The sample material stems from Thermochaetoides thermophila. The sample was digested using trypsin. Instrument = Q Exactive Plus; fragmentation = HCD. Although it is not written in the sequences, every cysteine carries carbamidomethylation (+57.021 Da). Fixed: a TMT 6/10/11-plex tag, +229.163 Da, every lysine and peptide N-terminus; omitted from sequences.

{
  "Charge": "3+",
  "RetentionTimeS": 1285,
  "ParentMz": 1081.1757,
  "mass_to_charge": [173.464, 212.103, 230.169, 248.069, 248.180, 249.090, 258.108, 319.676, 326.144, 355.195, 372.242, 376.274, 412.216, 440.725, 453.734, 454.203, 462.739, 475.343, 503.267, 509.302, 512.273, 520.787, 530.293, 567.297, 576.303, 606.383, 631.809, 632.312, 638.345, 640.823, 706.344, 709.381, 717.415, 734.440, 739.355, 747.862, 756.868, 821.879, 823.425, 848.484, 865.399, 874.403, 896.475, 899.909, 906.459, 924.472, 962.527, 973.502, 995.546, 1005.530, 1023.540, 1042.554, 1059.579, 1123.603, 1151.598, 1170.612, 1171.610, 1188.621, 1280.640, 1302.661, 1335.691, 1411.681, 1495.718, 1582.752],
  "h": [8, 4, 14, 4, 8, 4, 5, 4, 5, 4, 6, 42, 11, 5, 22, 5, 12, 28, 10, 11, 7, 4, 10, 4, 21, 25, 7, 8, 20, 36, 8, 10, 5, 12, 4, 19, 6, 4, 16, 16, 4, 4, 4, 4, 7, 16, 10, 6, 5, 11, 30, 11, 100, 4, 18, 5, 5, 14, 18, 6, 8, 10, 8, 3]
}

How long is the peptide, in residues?
A total of 24 residues.

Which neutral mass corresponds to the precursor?
Subtract 1.00728 from the m/z and multiply the result by 3: 3240.505 Da.

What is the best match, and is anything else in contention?
AAHEANTVQEMTM[+15.9949]SCFEPNNQMVK (confidence 0.99)

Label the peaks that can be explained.
y1 = 376.274; y2 = 475.343; y3 = 606.383; y4 = 734.440; y5 = 848.484; y6 = 962.527; y7 = 1059.579; y7 2+ = 530.293; y8 = 1188.621; y9 = 1335.691; y10 = 1495.718; y11 = 1582.752; y12 2+ = 865.399; b2 = 372.242; b3 = 509.302; b4 = 638.345; b4 2+ = 319.676; b5 = 709.381; b5 2+ = 355.195; b6 = 823.425; b6 2+ = 412.216; b7 = 924.472; b7 2+ = 462.739; b8 = 1023.540; b8 2+ = 512.273; b9 = 1151.598; b9 2+ = 576.303; b10 = 1280.640; b10 2+ = 640.823; b11 = 1411.681; b11 2+ = 706.344; b12 2+ = 756.868; y4-NH3 = 717.415; y7-NH3 = 1042.554; y8-H2O = 1170.612; y10-H2O 2+ = 739.355; b7-H2O = 906.459; b7-H2O 2+ = 453.734; b8-H2O = 1005.530; b8-H2O 2+ = 503.267; b9-H2O 2+ = 567.297; b10-NH3 2+ = 632.312; b12-H2O 2+ = 747.862; b13-NH3 2+ = 821.879; a7 = 896.475; a8 = 995.546; a9 = 1123.603; internal PN = 212.103; internal SC = 248.069; internal TM[+15.9949] = 249.090; internal QE = 258.108; internal PNN = 326.144; internal PNNQ = 454.203; intact tag = 230.169; y8-H2O M+1 = 1171.610